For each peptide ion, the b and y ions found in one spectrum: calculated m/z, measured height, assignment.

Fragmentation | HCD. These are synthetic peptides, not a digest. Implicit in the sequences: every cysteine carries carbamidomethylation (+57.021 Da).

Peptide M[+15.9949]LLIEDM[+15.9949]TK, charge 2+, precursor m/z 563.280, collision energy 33
(147.11 40) y(1)
(248.16 13) y(2)
(261.13 84) b(2)
(374.21 88) b(3)
(395.20 25) y(3)
(487.29 3) b(4)
(510.22 34) y(4)
(639.27 71) y(5)
(731.36 5) b(6)
(752.35 100) y(6)
(865.43 85) y(7)
(978.52 14) y(8)

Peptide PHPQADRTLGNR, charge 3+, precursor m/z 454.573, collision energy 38
(175.12 10) y(1)
(235.12 44) b(2)
(346.18 2) y(3)
(358.71 12) y(6)^2+
(416.23 3) y(7)^2+
(451.74 4) y(8)^2+
(459.27 2) y(4)
(515.77 5) y(9)^2+
(560.32 4) y(5)
(564.30 100) y(10)^2+
(632.83 5) y(11)^2+

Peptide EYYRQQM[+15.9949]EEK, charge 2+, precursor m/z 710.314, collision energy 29
(147.11 79) y(1)
(276.16 100) y(2)
(293.11 31) b(2)
(405.20 23) y(3)
(434.70 7) b(6)^2+
(508.22 6) b(7)^2+
(552.23 9) y(4)
(564.26 26) y(8)^2+
(572.74 9) b(8)^2+
(612.28 26) b(4)
(645.79 51) y(9)^2+
(740.34 21) b(5)
(808.35 11) y(6)
(868.39 47) b(6)
(964.45 8) y(7)
(1015.43 30) b(7)
(1127.52 19) y(8)
(1144.47 73) b(8)
(1273.52 65) b(9)

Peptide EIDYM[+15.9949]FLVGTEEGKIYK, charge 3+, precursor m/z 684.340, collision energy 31
(147.11 19) y(1)
(243.13 7) b(2)
(310.18 17) y(2)
(423.26 11) y(3)
(484.26 3) y(8)^2+
(512.77 28) y(9)^2+
(551.36 2) y(4)
(562.30 26) y(10)^2+
(608.38 16) y(5)
(618.85 16) y(11)^2+
(668.26 10) b(5)
(692.38 26) y(12)^2+
(737.42 18) y(6)
(765.90 21) y(13)^2+
(847.43 10) y(14)^2+
(866.46 17) y(7)
(904.94 11) y(15)^2+
(967.51 18) y(8)
(1024.53 100) y(9)
(1123.60 48) y(10)
(1236.68 15) y(11)
(1383.75 10) y(12)

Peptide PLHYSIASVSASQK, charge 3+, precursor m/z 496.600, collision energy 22
(147.11 3) y(1)
(211.14 1) b(2)
(260.64 8) y(5)^2+
(275.17 1) y(2)
(299.65 7) b(5)^2+
(310.17 11) y(6)^2+
(348.20 2) b(3)
(353.69 8) y(7)^2+
(356.19 12) b(6)^2+
(362.20 9) y(3)
(389.21 9) y(8)^2+
(391.71 27) b(7)^2+
(433.24 20) y(4)
(435.23 20) b(8)^2+
(445.75 2) y(9)^2+
(484.76 7) b(9)^2+
(511.27 10) b(4)
(520.27 100) y(5)
(528.28 7) b(10)^2+
(570.80 1) y(11)^2+
(598.30 12) b(5)
(619.34 19) y(6)
(639.33 1) y(12)^2+
(671.34 1) b(13)^2+
(706.37 38) y(7)
(711.38 11) b(6)
(777.41 16) y(8)
(782.42 13) b(7)
(869.45 14) b(8)
(890.49 1) y(9)
(968.52 1) b(9)